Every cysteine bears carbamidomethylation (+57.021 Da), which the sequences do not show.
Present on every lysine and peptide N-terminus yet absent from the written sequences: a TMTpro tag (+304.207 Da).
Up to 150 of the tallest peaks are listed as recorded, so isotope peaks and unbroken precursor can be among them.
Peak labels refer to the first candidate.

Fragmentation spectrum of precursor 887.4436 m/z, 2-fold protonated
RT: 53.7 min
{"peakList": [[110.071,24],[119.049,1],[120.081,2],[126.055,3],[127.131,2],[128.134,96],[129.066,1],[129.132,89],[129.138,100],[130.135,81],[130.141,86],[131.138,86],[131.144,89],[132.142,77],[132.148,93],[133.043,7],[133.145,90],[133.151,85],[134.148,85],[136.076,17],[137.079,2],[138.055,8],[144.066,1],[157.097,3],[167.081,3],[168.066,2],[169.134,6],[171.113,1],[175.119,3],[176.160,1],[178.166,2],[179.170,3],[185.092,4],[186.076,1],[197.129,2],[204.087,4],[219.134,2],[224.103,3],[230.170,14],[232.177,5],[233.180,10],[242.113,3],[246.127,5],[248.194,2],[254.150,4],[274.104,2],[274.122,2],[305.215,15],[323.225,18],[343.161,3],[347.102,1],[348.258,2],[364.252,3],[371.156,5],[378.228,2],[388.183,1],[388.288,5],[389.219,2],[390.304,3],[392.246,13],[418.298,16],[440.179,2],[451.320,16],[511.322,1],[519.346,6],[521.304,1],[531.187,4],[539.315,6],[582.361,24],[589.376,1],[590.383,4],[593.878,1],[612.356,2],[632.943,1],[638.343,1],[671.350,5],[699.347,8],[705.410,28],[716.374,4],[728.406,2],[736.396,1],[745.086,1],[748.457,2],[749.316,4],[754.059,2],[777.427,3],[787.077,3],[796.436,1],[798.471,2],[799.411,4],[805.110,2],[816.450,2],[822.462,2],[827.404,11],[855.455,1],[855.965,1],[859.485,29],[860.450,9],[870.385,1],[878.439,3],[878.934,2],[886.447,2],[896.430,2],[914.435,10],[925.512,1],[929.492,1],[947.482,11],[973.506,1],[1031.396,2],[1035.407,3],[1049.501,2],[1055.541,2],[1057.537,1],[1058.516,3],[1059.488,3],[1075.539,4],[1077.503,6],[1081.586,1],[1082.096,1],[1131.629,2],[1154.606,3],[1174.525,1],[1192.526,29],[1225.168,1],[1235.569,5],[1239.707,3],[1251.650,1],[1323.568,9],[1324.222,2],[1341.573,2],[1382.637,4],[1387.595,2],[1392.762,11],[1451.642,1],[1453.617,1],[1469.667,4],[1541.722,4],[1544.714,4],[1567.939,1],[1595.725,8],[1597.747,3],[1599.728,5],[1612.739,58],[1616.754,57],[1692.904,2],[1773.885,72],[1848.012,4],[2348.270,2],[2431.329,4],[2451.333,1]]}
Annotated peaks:
reporter ion 129.138
reporter ion 128.134
reporter ion 132.148
reporter ion 133.145
reporter ion 131.144
reporter ion 129.132
reporter ion 131.138
reporter ion 130.141
reporter ion 134.148
reporter ion 133.151
reporter ion 130.135
reporter ion 132.142
p 1773.885
b7 1192.526
y2 582.361
immonium Y 136.076
y1 451.320
intact tag 305.215
b1 392.246
y5 947.482
b4 827.404
b5 914.435
y4 860.450
b8 1323.568
b3 699.347
immonium C(cam) 133.043
b2 539.315
b6 1077.503
y7 1235.569
a3 671.350
y8 1382.637
y6 1075.539
a4 799.411
p-H2O++ 878.439
b6-H2O 1059.488
y6-NH3 1058.516
a1 364.252
a6 1049.501
a5 886.447
b5-H2O 896.430
immonium F 120.081
p-H2O++ isotope 878.934
immonium Y isotope 137.079
reporter ion 127.131
b7-H2O 1174.525
y6-H2O 1057.537
a2 511.322
b2-H2O 521.304
Top candidate: SFCQSYDMK
Confidence in the match: confident
PTMs: only the fixed ones; Calculated mass: 1772.8723 Da; Error: +0.2 ppm; Bond coverage: 8 of 8; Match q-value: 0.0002; Order taken from the database: none

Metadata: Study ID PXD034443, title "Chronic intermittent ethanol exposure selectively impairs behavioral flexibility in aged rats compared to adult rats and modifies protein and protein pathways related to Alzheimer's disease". Sample source (organism): Rattus norvegicus. Recorded for this sample: material: hippocampus; time: aged (70 weeks old at start); tmt mix: ethanol gavage and water gavage rats; fraction: 6. For digestion, trypsin was used. MS/MS acquired on Q Exactive HF.